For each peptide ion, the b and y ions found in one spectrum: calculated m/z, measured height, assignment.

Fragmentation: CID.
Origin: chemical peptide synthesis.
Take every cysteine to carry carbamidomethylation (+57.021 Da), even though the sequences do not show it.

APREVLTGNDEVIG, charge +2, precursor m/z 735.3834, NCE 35
288.19 = 0.01 [y3]
325.20 = 0.01 [b3]
384.22 = 0.01 [b7++]
417.23 = 0.01 [y4]
454.24 = 0.02 [b4]
469.76 = 0.01 [b9++]
527.27 = 0.03 [b10++]
532.26 = 0.01 [y5]
553.31 = 0.07 [b5]
591.79 = 0.21 [b11++]
641.33 = 1.00 [b12++]
646.30 = 0.01 [y6]
651.34 = 0.01 [y12++]
666.39 = 0.13 [b6]
697.87 = 0.84 [b13++]
699.86 = 0.02 [y13++]
703.33 = 0.04 [y7]
767.44 = 0.07 [b7]
804.37 = 0.06 [y8]
824.46 = 0.01 [b8]
917.46 = 0.04 [y9]
938.51 = 0.03 [b9]
1016.53 = 0.01 [y10]
1053.53 = 0.04 [b10]
1145.57 = 0.01 [y11]
1182.57 = 0.08 [b11]
1281.64 = 0.19 [b12]
1301.67 = 0.01 [y12]

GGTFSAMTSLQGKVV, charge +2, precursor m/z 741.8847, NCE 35
217.15 = 0.01 [y2]
345.25 = 0.01 [y3]
363.17 = 0.01 [b4]
365.73 = 0.01 [y7++]
402.27 = 0.03 [y4]
416.25 = 0.01 [y8++]
450.20 = 0.01 [b5]
517.29 = 0.01 [y10++]
521.24 = 0.03 [b6]
530.33 = 0.03 [y5]
560.81 = 0.01 [y11++]
633.81 = 0.26 [b13++]
634.34 = 0.17 [y12++]
643.41 = 0.07 [y6]
652.28 = 0.08 [b7]
683.35 = 1.00 [b14++]
684.86 = 0.07 [y13++]
713.37 = 0.08 [y14++]
730.45 = 0.02 [y7]
753.32 = 0.03 [b8]
831.49 = 0.03 [y8]
840.36 = 0.02 [b9]
953.44 = 0.03 [b10]
962.53 = 0.04 [y9]
1033.57 = 0.02 [y10]
1081.50 = 0.07 [b11]
1120.60 = 0.02 [y11]
1138.52 = 0.01 [b12]
1266.61 = 0.12 [b13]
1267.67 = 0.08 [y12]
1365.68 = 0.01 [b14]

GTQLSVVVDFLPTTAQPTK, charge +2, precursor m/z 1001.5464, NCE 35
345.21 = 0.06 [y3]
400.22 = 0.01 [b4]
473.27 = 0.03 [y4]
487.25 = 0.01 [b5]
544.31 = 0.02 [y5]
552.31 = 0.01 [y10++]
586.32 = 0.03 [b6]
609.82 = 0.01 [y11++]
645.36 = 0.02 [y6]
659.36 = 0.01 [y12++]
685.39 = 0.06 [b7]
746.40 = 0.01 [y7]
758.42 = 0.01 [y14++]
784.46 = 0.08 [b8]
843.46 = 1.00 [y8]
899.48 = 0.06 [b9]
922.51 = 0.01 [y17++]
956.54 = 0.25 [y9]
973.04 = 0.01 [y18++]
1046.55 = 0.12 [b10]
1103.61 = 0.13 [y10]
1159.64 = 0.38 [b11]
1218.64 = 0.27 [y11]
1256.69 = 0.01 [b12]
1317.70 = 0.19 [y12]
1357.74 = 0.01 [b13]
1416.77 = 0.19 [y13]
1458.78 = 0.02 [b14]
1515.84 = 0.03 [y14]
1529.82 = 0.04 [b15]
1602.87 = 0.02 [y15]
1657.88 = 0.12 [b16]
1715.96 = 0.01 [y16]
1754.93 = 0.01 [b17]
1855.98 = 0.01 [b18]